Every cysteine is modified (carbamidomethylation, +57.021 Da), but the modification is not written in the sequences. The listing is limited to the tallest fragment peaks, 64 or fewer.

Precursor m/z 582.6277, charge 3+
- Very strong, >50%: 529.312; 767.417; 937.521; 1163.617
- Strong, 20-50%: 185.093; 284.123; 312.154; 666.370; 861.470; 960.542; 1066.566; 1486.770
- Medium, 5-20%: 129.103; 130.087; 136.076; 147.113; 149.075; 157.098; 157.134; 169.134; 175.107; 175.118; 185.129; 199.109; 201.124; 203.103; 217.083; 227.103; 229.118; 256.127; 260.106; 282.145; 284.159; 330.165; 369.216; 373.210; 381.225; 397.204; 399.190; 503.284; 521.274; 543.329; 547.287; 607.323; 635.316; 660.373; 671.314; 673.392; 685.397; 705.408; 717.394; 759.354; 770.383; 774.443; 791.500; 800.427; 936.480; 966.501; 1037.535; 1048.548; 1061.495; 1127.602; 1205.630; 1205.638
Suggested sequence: MQPPSPAAPVVEETHR [strong]
Mods: none
Formula: C75H120N22O24S
Calculated mass: 1744.8567 Da
Matched intensity: 12%
Cleavages seen: 7 of 15
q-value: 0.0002
Species: Streptomyces rimosus
Neutral mass: 1744.861 Da
Order not fixed by the main ion series: M1-Q2, P3-S5, P6-A7, P9-V10, E12-H15
What each peak is: {"1486.77": "y14", "966.50": "y8", "770.38": "y6", "175.12": "y1", "1037.54": "y9", "260.11": "b2", "671.31": "y5", "1205.63": "y11"}

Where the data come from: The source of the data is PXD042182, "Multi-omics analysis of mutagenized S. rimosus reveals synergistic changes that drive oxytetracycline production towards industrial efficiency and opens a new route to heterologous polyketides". Species of origin: Streptomyces rimosus subsp. rimosus. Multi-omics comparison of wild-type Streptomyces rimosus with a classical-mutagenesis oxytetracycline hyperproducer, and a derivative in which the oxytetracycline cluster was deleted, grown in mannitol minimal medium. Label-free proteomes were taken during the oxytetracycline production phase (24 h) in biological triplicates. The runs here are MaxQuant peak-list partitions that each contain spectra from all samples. Glass-bead lysis in ammonium bicarbonate, trifluoroethanol, DTT/iodoacetamide, trypsin digestion, SepPak cleanup; nanoLC C18 67 min gradient on Q Exactive Plus, data-dependent top 10 HCD; MaxQuant label-free quantification. The sample: material: cells. Digest: trypsin. Fragment m/z values are singly charged equivalents where a charge could be assigned, and as recorded otherwise.